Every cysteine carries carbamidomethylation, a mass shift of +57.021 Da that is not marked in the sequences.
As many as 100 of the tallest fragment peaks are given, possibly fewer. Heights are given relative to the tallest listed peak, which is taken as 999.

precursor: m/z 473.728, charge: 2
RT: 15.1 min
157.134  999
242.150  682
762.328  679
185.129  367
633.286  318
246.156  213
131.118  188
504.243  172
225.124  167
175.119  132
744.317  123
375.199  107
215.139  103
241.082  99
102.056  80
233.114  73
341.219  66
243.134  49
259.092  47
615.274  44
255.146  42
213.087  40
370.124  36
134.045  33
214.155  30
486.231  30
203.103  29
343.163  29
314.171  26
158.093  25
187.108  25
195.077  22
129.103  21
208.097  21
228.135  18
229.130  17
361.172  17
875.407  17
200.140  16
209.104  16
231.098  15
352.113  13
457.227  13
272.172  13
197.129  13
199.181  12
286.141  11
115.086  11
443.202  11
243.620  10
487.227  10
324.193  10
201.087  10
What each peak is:
ion	m/z
Imm-E	102.06
a2	157.13
y1-17	158.09
y1	175.12
b2	185.13
EA internal	201.09
LE-28 internal	215.14
LE-18 internal	225.12
y2-17	229.13
EE-28 internal	231.10
EE-18 internal	241.08
LE internal	243.13
y4-18^2+	243.62
y2	246.16
EE internal	259.09
b3	314.17
y3	375.20
y4-18	486.23
y4	504.24
y5-18	615.27
y5	633.29
y6-18	744.32
y6	762.33
y7	875.41
Shortlist:
1) ALEEEEAR - 0.99
Modifications: none
Formula: C38H63N11O17
Calculated mass: 945.4403 Da
Share of listed intensity explained: 72%
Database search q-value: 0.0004
Source protein: RAF-like serine/threonine-protein kinase PRAF (PRAF, A0A2R6XIK6)
Residues: 854-861
Taxon: Marchantia polymorpha
Order taken from the database: none

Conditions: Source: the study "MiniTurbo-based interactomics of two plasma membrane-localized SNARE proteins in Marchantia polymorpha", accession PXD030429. The sample was sourced from Marchantia polymorpha. Protease used: trypsin. Instrument: Q Exactive (fragmentation by HCD).